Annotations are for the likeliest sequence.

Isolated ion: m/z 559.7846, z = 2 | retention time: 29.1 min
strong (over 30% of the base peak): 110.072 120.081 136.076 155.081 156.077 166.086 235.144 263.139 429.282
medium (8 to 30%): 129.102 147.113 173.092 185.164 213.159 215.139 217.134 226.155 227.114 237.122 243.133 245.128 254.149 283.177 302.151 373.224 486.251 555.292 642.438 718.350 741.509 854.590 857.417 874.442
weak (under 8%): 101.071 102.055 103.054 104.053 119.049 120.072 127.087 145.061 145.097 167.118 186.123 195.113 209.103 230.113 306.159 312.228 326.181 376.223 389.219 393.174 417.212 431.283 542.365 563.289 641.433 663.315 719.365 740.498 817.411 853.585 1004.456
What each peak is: 156.077 y1, 227.114 y2, 326.181 y3, 555.292 y5, 718.350 y6, 817.411 y7, 874.442 y8, 486.251 y9++, 245.128 b2, 302.151 b3, 209.103 y2-H2O, 857.417 y8-NH3, 217.134 a2, 127.087 internal-PG-CO, 155.081 internal-PG, 230.113 internal-TQ, 235.144 internal-VY-CO, 254.149 internal-PGV, 263.139 internal-VY, 393.174 internal-YTQ, 417.212 internal-PGVY, 101.071 immonium Q, 110.072 immonium H, 120.081 immonium F, 136.076 immonium Y
Likeliest peptide: FPGVYTQVAH
Certainty: firm, 99%
Modifications: none
Molecular formula: C53H75N13O14
Share of listed intensity explained: 60%
Bonds covered: 8 of 9
Protein's organism: Salmo salar
Neutral mass: 1117.555 Da
Specificity: one end was not made by the enzyme
Order taken from the database: T6-Q7

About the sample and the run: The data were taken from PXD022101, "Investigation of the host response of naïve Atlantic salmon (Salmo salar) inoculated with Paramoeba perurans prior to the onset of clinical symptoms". Sample species: Salmo salar. Sample details: material: blood serum. Protease: trypsin. Acquisition: HCD on Q Exactive.